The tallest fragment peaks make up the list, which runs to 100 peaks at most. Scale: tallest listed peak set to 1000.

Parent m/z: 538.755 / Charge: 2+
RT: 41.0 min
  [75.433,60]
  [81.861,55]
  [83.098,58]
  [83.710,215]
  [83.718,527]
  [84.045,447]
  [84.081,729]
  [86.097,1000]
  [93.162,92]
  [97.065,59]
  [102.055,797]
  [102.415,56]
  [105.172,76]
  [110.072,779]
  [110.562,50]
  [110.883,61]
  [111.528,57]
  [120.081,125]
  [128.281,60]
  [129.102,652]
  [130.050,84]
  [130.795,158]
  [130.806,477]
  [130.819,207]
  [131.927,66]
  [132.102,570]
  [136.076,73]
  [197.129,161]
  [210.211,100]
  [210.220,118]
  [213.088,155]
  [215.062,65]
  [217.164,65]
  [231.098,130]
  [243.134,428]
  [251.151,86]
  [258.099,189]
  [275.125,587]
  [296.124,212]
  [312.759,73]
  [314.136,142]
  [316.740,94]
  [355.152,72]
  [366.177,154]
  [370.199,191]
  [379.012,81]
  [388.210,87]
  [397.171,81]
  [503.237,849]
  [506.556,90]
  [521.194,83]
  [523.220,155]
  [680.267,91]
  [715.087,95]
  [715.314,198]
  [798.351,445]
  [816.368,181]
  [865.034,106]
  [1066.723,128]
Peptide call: HHLDPDTEL
Match confidence: near certain
Alternatives: none
Mods: none; Calculated mass: 1075.4934 Da; Bond coverage: 6 of 8; Organism: Homo sapiens
Peak assignments: 84.045: immonium E-H2O, 86.097: immonium L/I, 102.055: immonium E, 110.072: immonium H, 132.102: y1, 213.088: DP internal, 231.098: TE internal, 243.134: y2-H2O, 251.151: HL internal, 275.125: b2, 296.124: PDT-H2O internal, 314.136: PDT internal, 366.177: HLD internal, 370.199: b3-H2O, 388.210: b3, 503.237: b4, 715.314: b6, 798.351: b7-H2O, 816.368: b7

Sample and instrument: Sample organism: Homo sapiens. The peptides were measured without protease digestion. Acquisition was done on Q Exactive HF.